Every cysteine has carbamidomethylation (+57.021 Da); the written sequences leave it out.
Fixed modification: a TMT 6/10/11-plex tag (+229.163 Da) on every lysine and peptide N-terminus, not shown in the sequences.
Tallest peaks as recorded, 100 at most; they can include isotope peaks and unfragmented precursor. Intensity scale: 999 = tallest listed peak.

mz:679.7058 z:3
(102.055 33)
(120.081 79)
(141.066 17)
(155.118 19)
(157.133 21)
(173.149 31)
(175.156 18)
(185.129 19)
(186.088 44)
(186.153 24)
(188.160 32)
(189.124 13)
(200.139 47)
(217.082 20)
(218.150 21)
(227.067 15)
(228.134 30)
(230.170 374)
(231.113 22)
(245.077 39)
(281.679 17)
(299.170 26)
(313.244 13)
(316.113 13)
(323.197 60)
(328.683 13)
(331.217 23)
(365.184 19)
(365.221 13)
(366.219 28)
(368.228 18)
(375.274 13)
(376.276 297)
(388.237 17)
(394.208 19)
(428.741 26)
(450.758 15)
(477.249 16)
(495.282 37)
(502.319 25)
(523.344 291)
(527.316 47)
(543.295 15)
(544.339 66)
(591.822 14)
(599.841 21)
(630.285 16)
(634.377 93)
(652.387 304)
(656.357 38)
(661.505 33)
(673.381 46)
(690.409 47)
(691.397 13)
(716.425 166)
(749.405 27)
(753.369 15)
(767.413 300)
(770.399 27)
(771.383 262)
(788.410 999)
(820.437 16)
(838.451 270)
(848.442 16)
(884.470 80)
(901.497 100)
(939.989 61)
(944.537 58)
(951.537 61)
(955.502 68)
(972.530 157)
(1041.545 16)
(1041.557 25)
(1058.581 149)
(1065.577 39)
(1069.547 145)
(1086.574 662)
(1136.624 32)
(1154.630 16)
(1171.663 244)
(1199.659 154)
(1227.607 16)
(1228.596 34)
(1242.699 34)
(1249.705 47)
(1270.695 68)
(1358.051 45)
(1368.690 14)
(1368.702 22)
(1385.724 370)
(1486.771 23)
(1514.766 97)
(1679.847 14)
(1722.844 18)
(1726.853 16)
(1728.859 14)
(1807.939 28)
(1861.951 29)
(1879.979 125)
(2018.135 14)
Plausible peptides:
1) TGREDIANLADEFK: very high, 99%
PTMs: only the fixed ones
Elemental formula: C83[13C]8H147N21[15N]2O29
Monoisotopic mass: 2036.0944 Da
Precursor mass error: +0.6 ppm
Share of listed intensity explained: 83%
Cleavages seen: 13 of 13
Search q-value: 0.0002
Species: Homo sapiens
Observed mass: 2036.096 Da
Residues whose order the peaks leave open: none
Fragment ions: 102.055 (Imm-E), 120.081 (Imm-F), 157.133 (internal IA-28), 185.129 (internal IA), 186.088 (internal AN), 200.139 (internal NL-28), 217.082 (internal ED-28), 227.067 (internal ED-18), 228.134 (internal NL), 230.170 (cleaved tag), 245.077 (internal ED), 299.170 (internal IAN), 316.113 (internal ADE), 328.683 (b4-17(2+)), 331.217 (b1), 376.276 (y1), 388.237 (b2), 523.344 (y2), 527.316 (b3-17), 544.339 (b3), 591.822 (b9-17(2+)), 634.377 (y3-18), 652.387 (y3), 656.357 (b4-17), 673.381 (b4), 749.405 (y4-18), 767.413 (y4), 770.399 (b5-18), 771.383 (b5-17), 788.410 (b5), 820.437 (y5-18), 838.451 (y5), 884.470 (b6-17), 901.497 (b6), 944.537 (a7), 951.537 (y6), 955.502 (b7-17), 972.530 (b7), 1058.581 (a8), 1065.577 (y7), 1069.547 (b8-17), 1086.574 (b8), 1136.624 (y8), 1171.663 (a9), 1199.659 (b9), 1242.699 (a10), 1249.705 (y9), 1270.695 (b10), 1368.690 (b11-17), 1385.724 (b11), 1486.771 (a12), 1514.766 (b12)

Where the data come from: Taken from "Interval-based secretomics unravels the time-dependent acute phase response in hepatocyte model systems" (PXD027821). Organism: Homo sapiens. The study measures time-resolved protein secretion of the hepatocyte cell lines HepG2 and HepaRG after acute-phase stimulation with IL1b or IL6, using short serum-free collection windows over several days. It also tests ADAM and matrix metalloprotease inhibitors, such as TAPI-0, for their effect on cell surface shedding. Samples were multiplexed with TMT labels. Digestion protease: trypsin. Acquired on Q Exactive.